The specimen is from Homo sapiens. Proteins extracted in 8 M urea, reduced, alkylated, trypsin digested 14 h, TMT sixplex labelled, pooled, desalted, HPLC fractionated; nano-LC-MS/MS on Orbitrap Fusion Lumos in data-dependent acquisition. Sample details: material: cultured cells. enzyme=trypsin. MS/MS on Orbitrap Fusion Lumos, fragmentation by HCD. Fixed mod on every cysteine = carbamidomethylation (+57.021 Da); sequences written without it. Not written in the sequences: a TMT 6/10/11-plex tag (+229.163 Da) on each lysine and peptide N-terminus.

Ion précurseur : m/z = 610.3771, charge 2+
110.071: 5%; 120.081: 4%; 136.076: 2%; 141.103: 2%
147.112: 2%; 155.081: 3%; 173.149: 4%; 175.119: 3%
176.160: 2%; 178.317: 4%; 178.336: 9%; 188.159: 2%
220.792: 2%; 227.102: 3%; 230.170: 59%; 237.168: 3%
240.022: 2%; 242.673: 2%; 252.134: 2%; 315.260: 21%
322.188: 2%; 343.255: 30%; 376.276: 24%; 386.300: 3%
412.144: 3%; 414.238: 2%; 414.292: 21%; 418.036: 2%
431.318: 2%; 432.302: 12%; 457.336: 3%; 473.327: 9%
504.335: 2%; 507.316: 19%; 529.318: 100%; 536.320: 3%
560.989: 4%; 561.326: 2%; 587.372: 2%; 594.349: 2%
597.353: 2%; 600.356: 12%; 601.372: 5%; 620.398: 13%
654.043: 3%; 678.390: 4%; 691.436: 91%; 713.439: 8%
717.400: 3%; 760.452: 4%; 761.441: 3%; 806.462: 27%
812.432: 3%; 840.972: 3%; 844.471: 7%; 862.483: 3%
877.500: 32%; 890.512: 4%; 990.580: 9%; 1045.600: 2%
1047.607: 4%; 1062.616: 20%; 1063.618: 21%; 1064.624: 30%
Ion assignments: [(376.276, "y1 +K"), (507.316, "y2 +M"), (620.398, "y3 +I"), (691.436, "y4 +A"), (806.462, "y5 +N(deam)"), (877.500, "y6 +A"), (343.255, "b1 +I"), (414.292, "b2 +A"), (529.318, "b3 +N(deam)"), (600.356, "b4 +A"), (713.439, "b5 +I"), (315.260, "a1"), (386.300, "a2"), (601.372, "precursor-H2O^2"), (230.170, "tag ion")]
Matches:
#1 IAN(deam)AIMK: very strong, 99%
Molecular formula: C49[13C]8H100N10[15N]2O14S
Calculated mass: 1218.7412 Da
Intensity explained: 67%
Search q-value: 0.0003
Species: Homo sapiens
Observed mass: 1218.740 Da